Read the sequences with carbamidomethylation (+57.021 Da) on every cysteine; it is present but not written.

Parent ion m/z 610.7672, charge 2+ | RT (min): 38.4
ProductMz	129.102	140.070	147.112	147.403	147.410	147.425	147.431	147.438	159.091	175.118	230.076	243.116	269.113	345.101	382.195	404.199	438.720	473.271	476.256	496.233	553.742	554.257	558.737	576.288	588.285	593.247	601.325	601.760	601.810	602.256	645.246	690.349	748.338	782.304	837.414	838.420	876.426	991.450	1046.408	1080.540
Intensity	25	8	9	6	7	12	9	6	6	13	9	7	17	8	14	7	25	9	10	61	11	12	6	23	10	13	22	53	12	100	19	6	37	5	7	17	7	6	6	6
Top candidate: NDDKGDHTYR
Confidence in the match: 0.99
PTMs: none | Precursor mass error: -1.6 ppm | Explained intensity: 59% | Bond coverage: 7 of 9 | Precursor neutral mass: 1219.520 Da | Residues whose order the peaks leave open: G5-D6, T8-Y9
Fragment annotation:
175.118 → y1 +R
576.288 → y4 +HTY
748.338 → y6 +GD
876.426 → y7 +K
438.720 → y7^2
991.450 → y8 +D
496.233 → y8^2
553.742 → y9^2 +D
230.076 → b2 +ND
345.101 → b3 +D
645.246 → b6 +KGD
782.304 → b7 +H
1046.408 → b9 +TY
601.760 → parent-H2O^2
602.256 → parent-NH3^2

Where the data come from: Recorded for this sample: run type: standard. Fragmentation mode: HCD. Source: synthetic peptides.